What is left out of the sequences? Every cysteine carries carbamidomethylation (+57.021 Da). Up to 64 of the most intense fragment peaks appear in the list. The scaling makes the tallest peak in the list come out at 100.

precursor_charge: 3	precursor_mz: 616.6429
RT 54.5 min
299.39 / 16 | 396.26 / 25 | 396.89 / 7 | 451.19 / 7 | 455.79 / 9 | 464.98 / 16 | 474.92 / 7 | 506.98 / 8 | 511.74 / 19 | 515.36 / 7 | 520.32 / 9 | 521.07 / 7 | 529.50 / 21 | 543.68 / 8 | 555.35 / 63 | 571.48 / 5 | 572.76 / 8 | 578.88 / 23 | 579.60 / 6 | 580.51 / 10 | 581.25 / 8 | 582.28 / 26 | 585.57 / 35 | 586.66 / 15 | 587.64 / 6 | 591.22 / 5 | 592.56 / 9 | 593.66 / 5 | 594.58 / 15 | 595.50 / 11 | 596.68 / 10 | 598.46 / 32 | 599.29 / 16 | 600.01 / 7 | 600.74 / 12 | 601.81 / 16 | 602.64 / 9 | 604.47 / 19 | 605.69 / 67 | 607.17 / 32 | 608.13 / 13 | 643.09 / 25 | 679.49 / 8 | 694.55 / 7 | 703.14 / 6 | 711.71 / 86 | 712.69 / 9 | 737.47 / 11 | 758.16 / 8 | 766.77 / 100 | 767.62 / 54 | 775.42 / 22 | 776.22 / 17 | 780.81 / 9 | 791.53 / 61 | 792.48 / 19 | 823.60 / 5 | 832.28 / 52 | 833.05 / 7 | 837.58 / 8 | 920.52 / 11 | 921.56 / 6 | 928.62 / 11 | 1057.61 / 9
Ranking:
#1 NAIQHDLQHPNEYIR [99%]
Molecular formula: C80H122N26O25
Monoisotopic mass: 1846.9074 Da
Backbone bonds with an ion: 12 of 14
Specificity: one end was not made by the enzyme
Stretches of unproven order: L7-Q8, Y13-I14
Fragment ions:
m/z 451.19: y3
m/z 580.51: y4
m/z 694.55: y5
m/z 791.53: y6
m/z 928.62: y7
m/z 464.98: y7++
m/z 585.57: y9++
m/z 643.09: y10++
m/z 711.71: y11++
m/z 474.92: y11+++
m/z 832.28: y13++
m/z 555.35: y13+++
m/z 578.88: y14+++
m/z 299.39: b3
m/z 679.49: b6
m/z 920.52: b8
m/z 1057.61: b9
m/z 837.58: b14++
m/z 921.56: b8 M+1

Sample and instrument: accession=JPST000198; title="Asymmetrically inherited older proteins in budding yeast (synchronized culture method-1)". Material from Saccharomyces cerevisiae was analysed. Experimental condition: material: mother cells; treatment: alpha-factor synchronization; time: one cell cycle after G1 release; fraction: fraction 13. The proteins underwent trypsin digestion. Instrument of acquisition: LTQ Orbitrap. Expect fragment mass errors of up to 0.5 m/z.